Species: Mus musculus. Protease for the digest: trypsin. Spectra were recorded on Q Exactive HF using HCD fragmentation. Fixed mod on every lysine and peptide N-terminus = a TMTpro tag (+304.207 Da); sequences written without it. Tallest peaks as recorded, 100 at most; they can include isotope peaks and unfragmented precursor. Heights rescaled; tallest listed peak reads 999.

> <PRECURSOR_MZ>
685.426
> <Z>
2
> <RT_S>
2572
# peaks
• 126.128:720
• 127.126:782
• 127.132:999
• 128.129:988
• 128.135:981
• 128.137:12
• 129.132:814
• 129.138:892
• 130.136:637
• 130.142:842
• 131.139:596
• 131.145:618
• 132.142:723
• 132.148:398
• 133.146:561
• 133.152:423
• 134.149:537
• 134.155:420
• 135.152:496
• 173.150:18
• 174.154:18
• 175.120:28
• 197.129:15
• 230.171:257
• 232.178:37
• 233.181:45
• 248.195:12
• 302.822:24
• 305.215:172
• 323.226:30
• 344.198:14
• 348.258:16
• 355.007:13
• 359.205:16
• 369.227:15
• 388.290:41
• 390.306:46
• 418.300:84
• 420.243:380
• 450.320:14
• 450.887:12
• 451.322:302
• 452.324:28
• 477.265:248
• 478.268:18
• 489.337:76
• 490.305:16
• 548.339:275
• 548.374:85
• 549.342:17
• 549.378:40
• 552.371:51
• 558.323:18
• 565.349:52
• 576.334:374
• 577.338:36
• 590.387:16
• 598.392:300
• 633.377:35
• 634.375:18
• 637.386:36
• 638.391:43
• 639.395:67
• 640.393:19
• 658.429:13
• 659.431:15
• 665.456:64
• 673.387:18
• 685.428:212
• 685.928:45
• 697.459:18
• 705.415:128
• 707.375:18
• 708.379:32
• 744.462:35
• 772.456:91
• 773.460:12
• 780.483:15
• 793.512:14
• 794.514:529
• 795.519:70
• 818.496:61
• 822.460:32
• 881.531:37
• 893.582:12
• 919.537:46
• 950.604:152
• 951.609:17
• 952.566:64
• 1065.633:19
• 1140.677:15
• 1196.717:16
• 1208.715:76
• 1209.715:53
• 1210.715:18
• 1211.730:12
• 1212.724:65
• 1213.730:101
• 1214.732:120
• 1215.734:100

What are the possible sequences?
DGVPVFK - 99%

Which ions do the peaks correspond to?
451.32 y1 | 598.39 y2 | 697.46 y3 | 794.51 y4 | 893.58 y5 | 950.60 y6 | 420.24 b1 | 477.27 b2 | 576.33 b3 | 673.39 b4 | 772.46 b5 | 558.32 b3-H2O | 548.34 a3 | 744.46 a5 | 685.43 parent^2 | 197.13 int(VP) | 344.20 int(PVF) | 305.22 intact tag | 126.13 tag reporter | 127.13 tag reporter | 127.13 tag reporter | 128.13 tag reporter | 128.14 tag reporter | 128.14 tag reporter | 129.13 tag reporter | 129.14 tag reporter | 130.14 tag reporter | 130.14 tag reporter | 131.14 tag reporter | 131.15 tag reporter | 132.14 tag reporter | 132.15 tag reporter | 133.15 tag reporter | 133.15 tag reporter | 134.15 tag reporter | 134.16 tag reporter | 135.15 tag reporter | 452.32 y1 iso1 | 478.27 b2 iso1 | 549.34 a3 iso1 | 577.34 b3 iso1 | 685.93 parent^2 iso1 | 773.46 b5 iso1 | 795.52 y4 iso1 | 951.61 y6 iso1
Another precursor seems to contribute: LATDLTK (2+), giving 489.34 b2 | 552.37 y2 | 590.39 b3 | 665.46 y3 | 705.42 b4 | 780.48 y4 | 818.50 b5 | 881.53 y5 | 952.57 y6